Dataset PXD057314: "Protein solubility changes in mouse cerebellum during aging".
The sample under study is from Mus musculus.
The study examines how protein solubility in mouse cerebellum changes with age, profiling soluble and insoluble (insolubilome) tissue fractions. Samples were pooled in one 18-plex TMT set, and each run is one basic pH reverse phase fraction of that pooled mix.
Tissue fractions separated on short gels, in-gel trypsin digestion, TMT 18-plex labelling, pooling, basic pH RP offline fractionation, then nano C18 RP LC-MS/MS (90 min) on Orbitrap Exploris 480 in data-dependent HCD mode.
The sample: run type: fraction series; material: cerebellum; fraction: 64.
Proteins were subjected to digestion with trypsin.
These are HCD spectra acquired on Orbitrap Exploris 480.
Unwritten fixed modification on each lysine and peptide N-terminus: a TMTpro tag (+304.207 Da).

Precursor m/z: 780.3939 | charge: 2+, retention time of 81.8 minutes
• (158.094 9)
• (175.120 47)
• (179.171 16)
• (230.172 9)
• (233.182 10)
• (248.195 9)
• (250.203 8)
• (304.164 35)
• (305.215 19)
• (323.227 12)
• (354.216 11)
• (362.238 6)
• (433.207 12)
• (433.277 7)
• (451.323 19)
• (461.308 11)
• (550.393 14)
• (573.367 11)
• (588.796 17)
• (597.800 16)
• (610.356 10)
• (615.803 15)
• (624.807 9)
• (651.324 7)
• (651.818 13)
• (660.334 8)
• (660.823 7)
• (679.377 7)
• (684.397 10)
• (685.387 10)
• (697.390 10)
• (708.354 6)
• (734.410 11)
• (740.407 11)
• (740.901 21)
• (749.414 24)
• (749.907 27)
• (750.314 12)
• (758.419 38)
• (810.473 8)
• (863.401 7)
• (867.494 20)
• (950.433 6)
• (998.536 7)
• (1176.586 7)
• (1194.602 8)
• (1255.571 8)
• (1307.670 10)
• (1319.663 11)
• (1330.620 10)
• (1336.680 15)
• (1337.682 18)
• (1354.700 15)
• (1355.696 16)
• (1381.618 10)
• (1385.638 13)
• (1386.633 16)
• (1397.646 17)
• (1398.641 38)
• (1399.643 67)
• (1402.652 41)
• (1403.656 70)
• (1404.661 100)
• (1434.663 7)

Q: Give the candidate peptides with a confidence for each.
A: GFTSLGMEEER [0.99]

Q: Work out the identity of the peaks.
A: 158.094 (y1-17); 175.120 (y1); 304.164 (y2); 305.215 (whole tag); 362.238 (b1); 433.207 (y3); 610.356 (b3); 679.377 (b4-18); 697.390 (b4); 750.314 (y6); 810.473 (b5); 863.401 (y7); 867.494 (b6); 950.433 (y8); 998.536 (b7)

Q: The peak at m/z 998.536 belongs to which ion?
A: The peak at m/z 998.536 belongs to b7, i.e. the first 7 residues (GFTSLGM), charge 1+.

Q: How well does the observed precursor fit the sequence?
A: Error in ppm: +7.1 (calculated m/z 780.3884).